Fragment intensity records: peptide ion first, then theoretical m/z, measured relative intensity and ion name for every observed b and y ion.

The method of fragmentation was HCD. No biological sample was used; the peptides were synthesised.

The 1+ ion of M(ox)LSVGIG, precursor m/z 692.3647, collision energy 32
• m/z 189.123, intensità 6 (y(2))
• m/z 246.145, intensità 7 (y(3))
• m/z 261.127, intensità 100 (b(2))
• m/z 348.159, intensità 35 (b(3))
• m/z 447.227, intensità 7 (b(4))
• m/z 504.249, intensità 20 (b(5))
• m/z 617.333, intensità 9 (b(6))

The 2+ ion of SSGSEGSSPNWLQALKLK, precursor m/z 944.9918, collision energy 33
• m/z 147.113, intensità 13 (y(1))
• m/z 175.071, intensità 13 (b(2))
• m/z 232.093, intensità 8 (b(3))
• m/z 260.197, intensità 31 (y(2))
• m/z 319.125, intensità 11 (b(4))
• m/z 388.292, intensità 36 (y(3))
• m/z 448.167, intensità 9 (b(5))
• m/z 501.376, intensità 22 (y(4))
• m/z 505.189, intensità 7 (b(6))
• m/z 572.413, intensità 38 (y(5))
• m/z 592.221, intensità 4 (b(7))
• m/z 605.869, intensità 17 (y(10)²⁺)
• m/z 649.385, intensità 8 (y(11)²⁺)
• m/z 679.253, intensità 2 (b(8))
• m/z 700.472, intensità 31 (y(6))
• m/z 721.412, intensità 9 (y(13)²⁺)
• m/z 785.933, intensità 6 (y(14)²⁺)
• m/z 813.556, intensità 36 (y(7))
• m/z 829.449, intensità 7 (y(15)²⁺)
• m/z 857.960, intensità 13 (y(16)²⁺)
• m/z 901.476, intensità 6 (y(17)²⁺)
• m/z 999.635, intensità 16 (y(8))
• m/z 1113.678, intensità 10 (y(9))
• m/z 1210.731, intensità 100 (y(10))
• m/z 1297.763, intensità 35 (y(11))
• m/z 1384.795, intensità 15 (y(12))
• m/z 1441.816, intensità 28 (y(13))
• m/z 1570.859, intensità 5 (y(14))

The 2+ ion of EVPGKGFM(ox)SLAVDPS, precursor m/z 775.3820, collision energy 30
• m/z 106.050, intensità 1 (y(1))
• m/z 203.103, intensità 100 (y(2))
• m/z 229.118, intensità 6 (b(2))
• m/z 318.130, intensità 29 (y(3))
• m/z 488.235, intensità 1 (y(5))
• m/z 567.287, intensità 1 (b(11)²⁺)
• m/z 661.326, intensità 9 (y(13)²⁺)
• m/z 715.377, intensità 1 (b(7))
• m/z 1133.566, intensità 3 (b(11))
• m/z 1232.634, intensità 3 (b(12))
• m/z 1321.646, intensità 4 (y(13))
• m/z 1347.661, intensità 7 (b(13))

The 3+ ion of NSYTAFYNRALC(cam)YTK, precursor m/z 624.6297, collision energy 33
• m/z 147.113, intensità 24 (y(1))
• m/z 202.082, intensità 30 (b(2))
• m/z 248.160, intensità 29 (y(2))
• m/z 365.146, intensità 13 (b(3))
• m/z 411.224, intensità 15 (y(3))
• m/z 456.242, intensità 1 (y(7)²⁺)
• m/z 466.193, intensità 1 (b(4))
• m/z 513.263, intensità 5 (y(8)²⁺)
• m/z 571.254, intensità 19 (y(4))
• m/z 594.795, intensità 23 (y(9)²⁺)
• m/z 668.329, intensità 53 (y(10)²⁺)
• m/z 684.339, intensità 4 (y(5))
• m/z 703.848, intensità 62 (y(11)²⁺)
• m/z 754.372, intensità 100 (y(12)²⁺)
• m/z 755.376, intensità 24 (y(6))
• m/z 835.903, intensità 46 (y(13)²⁺)
• m/z 879.419, intensità 15 (y(14)²⁺)
• m/z 911.477, intensità 3 (y(7))
• m/z 1025.520, intensità 7 (y(8))
• m/z 1188.583, intensità 11 (y(9))
• m/z 1335.651, intensità 6 (y(10))
• m/z 1406.688, intensità 6 (y(11))

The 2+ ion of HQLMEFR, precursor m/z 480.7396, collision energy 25
• m/z 175.119, intensità 8 (y(1))
• m/z 266.125, intensità 51 (b(2))
• m/z 322.187, intensità 46 (y(2))
• m/z 379.209, intensità 8 (b(3))
• m/z 412.210, intensità 3 (y(6)²⁺)
• m/z 451.230, intensità 6 (y(3))
• m/z 510.249, intensità 3 (b(4))
• m/z 582.270, intensità 21 (y(4))
• m/z 639.292, intensità 22 (b(5))
• m/z 695.354, intensità 100 (y(5))
• m/z 786.360, intensità 3 (b(6))
• m/z 823.413, intensità 88 (y(6))

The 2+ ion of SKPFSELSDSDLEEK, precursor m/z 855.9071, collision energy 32
• m/z 147.113, intensità 17 (y(1))
• m/z 216.134, intensità 50 (b(2))
• m/z 276.155, intensità 28 (y(2))
• m/z 313.187, intensità 2 (b(3))
• m/z 405.198, intensità 12 (y(3))
• m/z 460.255, intensità 3 (b(4))
• m/z 518.282, intensità 25 (y(4))
• m/z 547.287, intensità 5 (b(5))
• m/z 633.309, intensità 7 (y(5))
• m/z 676.330, intensità 3 (b(6))
• m/z 720.341, intensità 27 (y(6))
• m/z 748.344, intensità 100 (y(13)²⁺)
• m/z 789.414, intensità 5 (b(7))
• m/z 812.391, intensità 7 (y(14)²⁺)
• m/z 835.368, intensità 22 (y(7))
• m/z 922.400, intensità 56 (y(8))
• m/z 991.473, intensità 4 (b(9))
• m/z 1035.484, intensità 37 (y(9))
• m/z 1164.527, intensità 19 (y(10))
• m/z 1193.532, intensità 8 (b(11))
• m/z 1251.559, intensità 67 (y(11))
• m/z 1398.627, intensità 25 (y(12))
• m/z 1435.659, intensità 4 (b(13))
• m/z 1495.680, intensità 60 (y(13))
• m/z 1564.701, intensità 2 (b(14))

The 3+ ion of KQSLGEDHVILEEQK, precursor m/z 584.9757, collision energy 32
• m/z 147.113, intensità 31 (y(1))
• m/z 257.161, intensità 32 (b(2))
• m/z 275.171, intensità 32 (y(2))
• m/z 344.193, intensità 4 (b(3))
• m/z 404.214, intensità 15 (y(3))
• m/z 448.217, intensità 100 (b(8)²⁺)
• m/z 457.277, intensità 3 (b(4))
• m/z 497.751, intensità 49 (b(9)²⁺)
• m/z 533.257, intensità 21 (y(4))
• m/z 554.293, intensità 28 (b(10)²⁺)
• m/z 555.793, intensità 11 (y(9)²⁺)
• m/z 610.835, intensità 12 (b(11)²⁺)
• m/z 620.314, intensità 3 (y(10)²⁺)
• m/z 643.341, intensità 6 (b(6))
• m/z 646.341, intensità 37 (y(5))
• m/z 648.825, intensità 17 (y(11)²⁺)
• m/z 675.357, intensità 18 (b(12)²⁺)
• m/z 705.367, intensità 11 (y(12)²⁺)
• m/z 739.878, intensità 17 (b(13)²⁺)
• m/z 748.883, intensità 47 (y(13)²⁺)
• m/z 758.368, intensità 29 (b(7))
• m/z 759.425, intensità 68 (y(6))
• m/z 803.907, intensità 14 (b(14)²⁺)
• m/z 812.912, intensità 12 (y(14)²⁺)
• m/z 858.493, intensità 22 (y(7))
• m/z 895.427, intensità 17 (b(8))
• m/z 994.495, intensità 4 (b(9))
• m/z 995.552, intensità 4 (y(8))
• m/z 1107.579, intensità 3 (b(10))
• m/z 1110.579, intensità 3 (y(9))
• m/z 1296.643, intensità 4 (y(11))

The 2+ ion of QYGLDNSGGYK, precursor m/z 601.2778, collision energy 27
• m/z 147.113, intensità 7 (y(1))
• m/z 292.129, intensità 12 (b(2))
• m/z 310.176, intensità 5 (y(2))
• m/z 349.151, intensità 4 (b(3))
• m/z 367.198, intensità 5 (y(3))
• m/z 424.219, intensità 12 (y(4))
• m/z 427.206, intensità 5 (y(8)²⁺)
• m/z 455.717, intensità 5 (y(9)²⁺)
• m/z 462.235, intensità 1 (b(4))
• m/z 511.251, intensità 12 (y(5))
• m/z 537.249, intensità 3 (y(10)²⁺)
• m/z 625.294, intensità 41 (y(6))
• m/z 740.321, intensità 100 (y(7))
• m/z 853.405, intensità 12 (y(8))
• m/z 910.427, intensità 86 (y(9))
• m/z 1073.490, intensità 9 (y(10))